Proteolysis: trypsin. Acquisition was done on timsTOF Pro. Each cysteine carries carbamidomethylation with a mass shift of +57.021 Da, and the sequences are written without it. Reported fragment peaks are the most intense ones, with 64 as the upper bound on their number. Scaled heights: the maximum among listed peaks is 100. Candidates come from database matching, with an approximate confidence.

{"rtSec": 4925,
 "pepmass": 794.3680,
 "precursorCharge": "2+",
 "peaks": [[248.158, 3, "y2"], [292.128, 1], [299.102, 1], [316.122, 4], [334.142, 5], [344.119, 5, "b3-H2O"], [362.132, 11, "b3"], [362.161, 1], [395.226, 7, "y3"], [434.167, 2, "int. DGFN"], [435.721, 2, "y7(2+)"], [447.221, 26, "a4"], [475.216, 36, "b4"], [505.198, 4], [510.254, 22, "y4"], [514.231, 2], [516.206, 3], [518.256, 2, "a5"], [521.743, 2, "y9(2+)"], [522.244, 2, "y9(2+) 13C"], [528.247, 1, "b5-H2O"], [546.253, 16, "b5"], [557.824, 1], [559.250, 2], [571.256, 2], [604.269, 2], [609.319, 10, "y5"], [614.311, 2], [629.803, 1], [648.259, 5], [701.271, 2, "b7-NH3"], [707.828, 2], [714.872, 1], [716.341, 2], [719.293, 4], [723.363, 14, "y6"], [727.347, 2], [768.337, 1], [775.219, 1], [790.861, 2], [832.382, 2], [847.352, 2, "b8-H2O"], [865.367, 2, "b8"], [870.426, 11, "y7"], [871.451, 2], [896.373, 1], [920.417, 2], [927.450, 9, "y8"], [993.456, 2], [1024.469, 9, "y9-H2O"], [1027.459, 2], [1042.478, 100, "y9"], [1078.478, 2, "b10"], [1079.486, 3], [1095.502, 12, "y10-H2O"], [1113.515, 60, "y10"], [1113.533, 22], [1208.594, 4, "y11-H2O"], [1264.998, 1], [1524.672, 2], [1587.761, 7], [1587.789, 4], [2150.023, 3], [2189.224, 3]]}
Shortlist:
- (-17.03)-QSYLADGFNVDFTK, 99%
PTMs: cyclisation to pyroglutamate on the N-terminus
Molecular formula: C73H102N16O24
Theoretical neutral mass: 1586.7253 Da
Error: -2.4 ppm
Explained intensity: 77%
Protein match: Thyroxine-binding globulin (LOC116062600, A0A8D0A8G9)
Residues: 173-186
Measured neutral mass: 1586.721 Da
Residues the ladder does not order: Q1-Y3, T13-K14